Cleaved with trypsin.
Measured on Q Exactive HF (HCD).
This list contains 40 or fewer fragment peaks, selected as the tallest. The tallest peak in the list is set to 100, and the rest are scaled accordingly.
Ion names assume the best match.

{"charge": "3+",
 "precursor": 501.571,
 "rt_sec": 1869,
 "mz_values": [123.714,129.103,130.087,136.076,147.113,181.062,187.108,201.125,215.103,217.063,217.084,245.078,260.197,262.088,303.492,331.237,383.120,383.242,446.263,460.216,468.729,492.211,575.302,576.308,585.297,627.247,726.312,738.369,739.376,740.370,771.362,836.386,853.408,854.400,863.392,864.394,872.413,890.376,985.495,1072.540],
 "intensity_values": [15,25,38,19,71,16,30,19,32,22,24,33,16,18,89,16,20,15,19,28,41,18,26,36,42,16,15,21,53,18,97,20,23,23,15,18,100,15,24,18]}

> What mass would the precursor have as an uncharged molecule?
Neutral mass: 1501.691 Da; formula: (m/z − 1.00728) × 3.

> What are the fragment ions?
147.113 = y1 +K, 383.242 = y3 +HV, 585.297 = y5 +SD, 771.362 = y7 +GE, 872.413 = y8 +T, 985.495 = y9 +L, 1072.540 = y10 +S, 215.103 = b2 +VD, 129.103 = y1-18, 130.087 = y1-17, 854.400 = y8-18, 187.108 = a2, 201.125 = int SL, 217.084 = int ES, 245.078 = int DE

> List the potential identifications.
VDESSLTGESDHVK (confidence 99%)
Probable second peptide in the scan: M[Oxidation]NYEDAIK, charge 2, m/z 500.23; its peaks: 260.197 = y2, 262.088 = b2, 331.237 = y3, 446.263 = y4, 575.302 = y5, 738.369 = y6